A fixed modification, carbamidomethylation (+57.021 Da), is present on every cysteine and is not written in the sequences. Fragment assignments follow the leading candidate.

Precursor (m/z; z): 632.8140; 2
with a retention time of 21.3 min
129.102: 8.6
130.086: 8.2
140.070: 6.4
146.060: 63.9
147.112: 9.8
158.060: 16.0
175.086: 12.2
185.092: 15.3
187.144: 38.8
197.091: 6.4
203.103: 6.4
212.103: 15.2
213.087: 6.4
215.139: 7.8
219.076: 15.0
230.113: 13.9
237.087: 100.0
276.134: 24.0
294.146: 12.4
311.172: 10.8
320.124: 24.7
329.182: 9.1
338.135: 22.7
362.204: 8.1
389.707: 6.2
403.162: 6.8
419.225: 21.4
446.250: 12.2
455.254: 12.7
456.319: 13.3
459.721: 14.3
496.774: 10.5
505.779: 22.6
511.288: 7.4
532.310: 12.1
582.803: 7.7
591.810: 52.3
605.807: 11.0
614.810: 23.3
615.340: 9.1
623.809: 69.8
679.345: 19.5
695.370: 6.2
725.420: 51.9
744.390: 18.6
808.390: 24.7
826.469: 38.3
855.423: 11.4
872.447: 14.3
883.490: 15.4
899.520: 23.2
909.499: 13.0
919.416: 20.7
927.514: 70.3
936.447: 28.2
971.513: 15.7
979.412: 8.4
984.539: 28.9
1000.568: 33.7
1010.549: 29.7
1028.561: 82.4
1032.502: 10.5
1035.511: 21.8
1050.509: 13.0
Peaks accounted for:
m/z 147.112: y1
m/z 362.204: y4
m/z 419.225: y5
m/z 532.310: y6
m/z 679.345: y7
m/z 808.390: y8
m/z 936.447: y9
m/z 1035.511: y10
m/z 230.113: b2
m/z 329.182: b3
m/z 129.102: y1-18
m/z 130.086: y1-17
m/z 744.390: y8-64
m/z 872.447: y9-64
m/z 919.416: y9-17
m/z 459.721: y9-18^2+
m/z 971.513: y10-64
m/z 212.103: b2-18
m/z 213.087: b2-17
m/z 311.172: b3-18
m/z 623.809: prec-18^2+
Proposed peptides:
1) QTVQEM(+15.99)LGSGAK (0.99)
Modifications: oxidation on M6
Molecular formula: C51H89N15O20S
Monoisotopic mass: 1263.6129 Da
Precursor error: +0.4 ppm
Backbone bonds with an ion: 8 of 11
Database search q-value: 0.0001
Precursor neutral mass: 1263.613 Da
Residues whose order the peaks leave open: Q1-T2, S9-A11

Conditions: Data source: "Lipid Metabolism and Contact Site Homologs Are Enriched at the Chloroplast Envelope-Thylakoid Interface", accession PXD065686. The sample comes from Lathyrus oleraceus. Experimental condition: material: chloroplast membrane fraction; extract: sucrose gradient membrane fraction, in-gel tryptic digest. For digestion, trypsin was used. The instrument was Orbitrap Eclipse.